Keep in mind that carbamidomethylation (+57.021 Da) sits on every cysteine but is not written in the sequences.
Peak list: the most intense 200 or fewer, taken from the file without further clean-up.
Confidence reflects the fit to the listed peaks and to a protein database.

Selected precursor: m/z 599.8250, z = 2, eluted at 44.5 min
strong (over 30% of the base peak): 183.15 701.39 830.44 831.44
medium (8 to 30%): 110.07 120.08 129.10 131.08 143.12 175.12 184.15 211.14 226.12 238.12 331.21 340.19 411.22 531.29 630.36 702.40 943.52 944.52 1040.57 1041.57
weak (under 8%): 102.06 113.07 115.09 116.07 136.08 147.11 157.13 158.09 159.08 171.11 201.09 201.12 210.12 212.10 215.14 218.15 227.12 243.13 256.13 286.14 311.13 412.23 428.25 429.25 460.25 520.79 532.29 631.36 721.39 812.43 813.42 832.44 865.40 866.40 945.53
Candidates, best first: {"GTPIEAVAEGVR": "99%"}
Mods: none | Chemical formula: C51H87N15O18 | Monoisotopic mass: 1197.6354 Da | Error: +0.1 ppm | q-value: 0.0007 | From protein: Allophycocyanin alpha chain (apcA, P06112) | Organism: Synechococcus sp. | Observed mass: 1197.635 Da | Termini: one end was not made by the enzyme
Peak annotations: 102.06 imm. E, 131.08 a2, 143.12 int(AV-28), 158.09 y1-17, 159.08 b2, 171.11 int(AV), 175.12 y1, 183.15 int(PI-28), 184.15 int(PI-28) isotope, 201.09 int(EA), 211.14 int(PI), 215.14 int(IE-28), 238.12 b3-18, 243.13 int(IE), 256.13 b3, 286.14 int(EGV), 331.21 y3, 340.19 int(PIE), 411.22 int(PIEA), 412.23 int(PIEA) isotope, 460.25 y4, 520.79 y10^2+, 531.29 y5, 532.29 y5 isotope, 630.36 y6, 631.36 y6 isotope, 701.39 y7, 702.40 y7 isotope, 721.39 b8-18, 812.43 y8-18, 830.44 y8, 831.44 y8 isotope, 832.44 y8 2nd isotope, 943.52 y9, 944.52 y9 isotope, 945.53 y9 2nd isotope, 1040.57 y10, 1041.57 y10 isotope

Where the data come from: The origin of the sample is Synechococcus elongatus PCC 7942 = FACHB-805. For digestion, trypsin was used. The instrument used was Q Exactive.